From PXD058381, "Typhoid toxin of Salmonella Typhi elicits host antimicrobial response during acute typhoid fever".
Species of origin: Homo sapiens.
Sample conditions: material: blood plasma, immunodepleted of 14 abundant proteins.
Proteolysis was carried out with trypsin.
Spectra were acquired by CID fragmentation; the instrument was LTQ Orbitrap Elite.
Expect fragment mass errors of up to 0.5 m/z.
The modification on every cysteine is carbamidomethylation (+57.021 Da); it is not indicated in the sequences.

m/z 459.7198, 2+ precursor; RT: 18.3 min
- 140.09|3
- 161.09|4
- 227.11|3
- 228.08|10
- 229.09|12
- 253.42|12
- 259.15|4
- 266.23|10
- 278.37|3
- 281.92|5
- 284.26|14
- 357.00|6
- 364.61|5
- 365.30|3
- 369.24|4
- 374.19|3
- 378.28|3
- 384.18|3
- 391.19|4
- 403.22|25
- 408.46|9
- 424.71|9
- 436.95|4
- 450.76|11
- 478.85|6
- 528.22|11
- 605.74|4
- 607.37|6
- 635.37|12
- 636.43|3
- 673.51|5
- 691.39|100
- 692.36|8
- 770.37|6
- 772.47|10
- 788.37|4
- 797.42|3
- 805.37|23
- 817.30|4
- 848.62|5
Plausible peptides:
1. INYEDHK [99%]
Molecular formula: C40H59N11O14
Monoisotopic mass: 917.4243 Da
Error: +0.8 ppm
Intensity explained: 68%
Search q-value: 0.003
Measured neutral mass: 917.425 Da
Residues whose order the peaks leave open: E4-D5
Peak identities: 228.08 [b2], 266.23 [y2-H2O], 284.26 [y2], 374.19 [b3-NH3], 391.19 [b3], 403.22 [y6++], 450.76 [p-H2O++], 528.22 [y4], 607.37 [a5], 635.37 [b5], 636.43 [b5 M+1], 673.51 [y5-H2O], 691.39 [y5], 692.36 [y5 M+1], 772.47 [b6], 788.37 [y6-NH3], 805.37 [y6]